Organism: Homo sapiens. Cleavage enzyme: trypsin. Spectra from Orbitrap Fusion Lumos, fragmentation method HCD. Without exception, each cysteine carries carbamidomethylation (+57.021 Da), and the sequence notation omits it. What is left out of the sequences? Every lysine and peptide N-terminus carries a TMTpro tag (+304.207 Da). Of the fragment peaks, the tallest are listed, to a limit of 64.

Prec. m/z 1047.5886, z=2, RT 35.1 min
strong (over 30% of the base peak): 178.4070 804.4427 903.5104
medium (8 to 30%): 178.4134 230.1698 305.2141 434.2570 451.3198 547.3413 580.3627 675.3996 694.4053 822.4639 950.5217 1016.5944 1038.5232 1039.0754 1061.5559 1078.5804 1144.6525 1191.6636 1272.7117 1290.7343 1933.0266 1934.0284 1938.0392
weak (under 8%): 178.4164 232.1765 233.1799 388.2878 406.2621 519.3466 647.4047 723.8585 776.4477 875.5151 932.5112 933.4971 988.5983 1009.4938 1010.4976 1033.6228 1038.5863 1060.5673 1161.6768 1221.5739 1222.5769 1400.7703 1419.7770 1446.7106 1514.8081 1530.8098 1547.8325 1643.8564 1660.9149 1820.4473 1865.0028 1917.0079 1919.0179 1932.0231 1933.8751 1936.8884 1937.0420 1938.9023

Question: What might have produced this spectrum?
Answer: ELQEVIQQQNEK [very strong]

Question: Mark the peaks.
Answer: [(305.2141, "whole tag"), (406.2621, "a1"), (434.2570, "b1"), (451.3198, "y1"), (519.3466, "a2"), (547.3413, "b2"), (580.3627, "y2"), (647.4047, "a3"), (675.3996, "b3"), (694.4053, "y3"), (776.4477, "a4"), (804.4427, "b4"), (822.4639, "y4"), (875.5151, "a5"), (903.5104, "b5"), (932.5112, "y5-H2O"), (933.4971, "y5-NH3"), (950.5217, "y5"), (988.5983, "a6"), (1016.5944, "b6"), (1038.5863, "precursor-H2O^2"), (1039.0754, "precursor-NH3^2"), (1060.5673, "y6-H2O"), (1061.5559, "y6-NH3"), (1078.5804, "y6"), (1144.6525, "b7"), (1191.6636, "y7"), (1272.7117, "b8"), (1290.7343, "y8"), (1400.7703, "b9"), (1419.7770, "y9"), (1514.8081, "b10"), (1530.8098, "y10-NH3"), (1547.8325, "y10"), (1643.8564, "b11"), (1660.9149, "y11")]